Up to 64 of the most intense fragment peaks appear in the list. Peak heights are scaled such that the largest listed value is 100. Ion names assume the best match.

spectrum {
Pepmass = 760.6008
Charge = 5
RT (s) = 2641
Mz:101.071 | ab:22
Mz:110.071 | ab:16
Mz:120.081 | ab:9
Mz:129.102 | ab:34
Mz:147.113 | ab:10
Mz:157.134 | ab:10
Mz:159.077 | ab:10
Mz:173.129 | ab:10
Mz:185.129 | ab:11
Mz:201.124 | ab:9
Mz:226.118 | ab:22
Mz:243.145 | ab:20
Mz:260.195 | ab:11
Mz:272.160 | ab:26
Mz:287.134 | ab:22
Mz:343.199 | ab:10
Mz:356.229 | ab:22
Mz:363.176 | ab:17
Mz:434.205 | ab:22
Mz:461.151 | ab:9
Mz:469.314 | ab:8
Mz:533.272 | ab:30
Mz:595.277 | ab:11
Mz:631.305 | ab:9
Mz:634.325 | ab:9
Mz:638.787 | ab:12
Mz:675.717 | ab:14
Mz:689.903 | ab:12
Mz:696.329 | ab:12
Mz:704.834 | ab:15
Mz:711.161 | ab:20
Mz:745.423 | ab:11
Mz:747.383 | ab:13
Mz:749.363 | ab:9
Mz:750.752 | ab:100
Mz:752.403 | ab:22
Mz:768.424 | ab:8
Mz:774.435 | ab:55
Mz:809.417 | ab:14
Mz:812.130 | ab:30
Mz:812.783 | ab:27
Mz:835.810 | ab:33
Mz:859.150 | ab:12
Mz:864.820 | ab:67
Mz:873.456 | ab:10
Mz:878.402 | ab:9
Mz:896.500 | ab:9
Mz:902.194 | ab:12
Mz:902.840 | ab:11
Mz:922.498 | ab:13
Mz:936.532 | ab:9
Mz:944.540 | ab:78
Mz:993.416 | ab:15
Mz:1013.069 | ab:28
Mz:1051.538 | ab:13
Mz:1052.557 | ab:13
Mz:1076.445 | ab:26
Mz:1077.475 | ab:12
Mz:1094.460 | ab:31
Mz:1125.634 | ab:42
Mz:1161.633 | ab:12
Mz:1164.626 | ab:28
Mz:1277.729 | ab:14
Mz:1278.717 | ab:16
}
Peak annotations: 147.11 -> y1 +K | 260.20 -> y2 +L | 689.90 -> y11++ | 944.54 -> y16++ | 1013.07 -> y17++ +H | 675.72 -> y17+++ | 1125.63 -> y19++ +PQ | 750.75 -> y19+++ | 774.44 -> y20+++ +A | 812.13 -> y21+++ +L | 835.81 -> y22+++ +A | 864.82 -> y23+++ +S | 159.08 -> b2 +TG | 287.13 -> b3 +Q | 434.21 -> b4 +F | 533.27 -> b5 +V | 634.33 -> b6 +T | 878.40 -> b8 +DE | 993.42 -> b9 +D | 1094.46 -> b10 +T | 129.10 -> y1-H2O | 1076.45 -> b10-H2O | 157.13 -> int(AL-CO) | 173.13 -> int(VT-CO) | 185.13 -> int(AL) | 201.12 -> int(VT) | 226.12 -> int(PQ) | 272.16 -> int(LSA) | 343.20 -> int(SALA) | 363.18 -> int(PQH) | 461.15 -> int(TDED) | 101.07 -> immonium Q | 110.07 -> immonium H | 120.08 -> immonium F
Candidate: TGQFVTDEDTLSALAPQHPIIADILAYRENMKLK - secure, 99%
PTMs: none
Precursor mass error: +0.4 ppm
Share of listed intensity explained: 67%
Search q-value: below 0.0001
Protein match: DNA polymerase I (polA, B2UNN5)
Taxon: Akkermansia muciniphila
Measured neutral mass: 3797.968 Da
Order not fixed by the main ion series: T1-G2, D7-E8, P16-Q17, P19-D23, I24-K32

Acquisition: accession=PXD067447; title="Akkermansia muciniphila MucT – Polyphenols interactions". The specimen is from Akkermansia muciniphila ATCC BAA-835. Sample details: strain: MucT (ATCC BAA-835); material: cells; medium: basal medium; treatment: vehicle control; time: 12 h. Digest: trypsin. Instrument and fragmentation method: Orbitrap Exploris 480, HCD.